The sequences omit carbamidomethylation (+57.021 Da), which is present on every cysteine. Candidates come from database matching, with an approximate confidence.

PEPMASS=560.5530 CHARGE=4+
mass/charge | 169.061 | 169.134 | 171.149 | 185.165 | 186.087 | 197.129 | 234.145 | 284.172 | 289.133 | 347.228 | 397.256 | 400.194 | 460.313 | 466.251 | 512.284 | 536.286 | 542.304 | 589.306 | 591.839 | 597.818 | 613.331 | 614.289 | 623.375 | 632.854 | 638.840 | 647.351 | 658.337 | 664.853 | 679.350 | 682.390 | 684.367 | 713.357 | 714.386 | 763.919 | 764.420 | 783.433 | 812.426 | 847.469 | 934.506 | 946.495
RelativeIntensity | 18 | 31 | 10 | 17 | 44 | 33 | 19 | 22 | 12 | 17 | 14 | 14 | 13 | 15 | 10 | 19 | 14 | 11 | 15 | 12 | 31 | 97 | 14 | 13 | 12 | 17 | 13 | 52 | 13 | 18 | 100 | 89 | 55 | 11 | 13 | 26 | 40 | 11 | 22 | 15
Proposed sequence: VPVICNLKPSGQYVATDLHK
Certainty: fairly confident
Monoisotopic mass: 2238.1831 Da
Intensity explained: 32%
Bond coverage: 9 of 19
Precursor neutral mass: 2238.183 Da
Order not fixed by the main ion series: V1-P2, V3-K8, P9-Q12, H19-K20
Fragment matches: a2 = 169.134; b2 = 197.129; y2 = 284.172; y3 = 397.256; y4 = 512.284; y5 = 613.331; b12-NH3(2+) = 638.840; b12(2+) = 647.351; y12(2+) = 658.337; y6 = 684.367; y7 = 783.433; y8 = 946.495

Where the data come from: Material from Cupriavidus necator H16 was analysed. The proteins were cleaved with trypsin. For these measurements the instrument was Q Exactive HF and fragmentation was done by HCD.